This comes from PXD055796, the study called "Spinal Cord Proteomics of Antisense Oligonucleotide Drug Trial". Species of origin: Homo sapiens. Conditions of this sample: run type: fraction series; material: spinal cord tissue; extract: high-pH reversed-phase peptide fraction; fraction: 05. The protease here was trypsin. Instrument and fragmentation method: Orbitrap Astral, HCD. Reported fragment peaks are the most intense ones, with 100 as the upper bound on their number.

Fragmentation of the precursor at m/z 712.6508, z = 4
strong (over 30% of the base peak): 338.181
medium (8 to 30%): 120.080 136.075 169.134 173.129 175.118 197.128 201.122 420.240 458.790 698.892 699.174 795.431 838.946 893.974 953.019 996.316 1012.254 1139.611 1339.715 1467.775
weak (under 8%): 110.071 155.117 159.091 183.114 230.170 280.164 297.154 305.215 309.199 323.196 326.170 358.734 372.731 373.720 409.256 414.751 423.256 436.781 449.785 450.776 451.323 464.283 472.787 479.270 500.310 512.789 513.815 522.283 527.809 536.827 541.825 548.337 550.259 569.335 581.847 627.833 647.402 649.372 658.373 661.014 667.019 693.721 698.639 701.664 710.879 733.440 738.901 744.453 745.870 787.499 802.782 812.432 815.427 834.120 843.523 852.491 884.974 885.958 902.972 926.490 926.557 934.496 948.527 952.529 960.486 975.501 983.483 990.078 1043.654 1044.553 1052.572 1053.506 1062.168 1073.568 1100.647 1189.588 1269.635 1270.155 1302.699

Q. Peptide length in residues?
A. It has 23 residues.

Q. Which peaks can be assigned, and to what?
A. 136.075 immonium Y, 175.118 y1, 305.215 whole tag, 323.196 b3++, 338.181 y2, 372.731 b4++, 423.256 b5++, 464.283 b6-NH3++, 472.787 b6++, 513.815 b7-NH3++, 548.337 b2, 550.259 y4, 738.901 y13++, 744.453 b4, 795.431 y14++, 838.946 y15++, 893.974 y16-H2O++, 902.972 y16++, 926.557 b6-H2O, 960.486 y8-NH3, 1043.654 b7, 1052.572 y19++, 1073.568 y9-NH3

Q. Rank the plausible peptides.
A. DK(tmtpro)PVTVVQSIGTEVIGTLRPDYR, high

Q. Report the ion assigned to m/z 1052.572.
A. m/z 1052.572 is due to y19++, that is, the last 19 residues (TVVQSIGTEVIGTLRPDYR), charge 2+.

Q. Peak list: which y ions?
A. y1, y2, y4, y13, y14, y15, y16 and y19.

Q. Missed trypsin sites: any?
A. Missed sites: 0.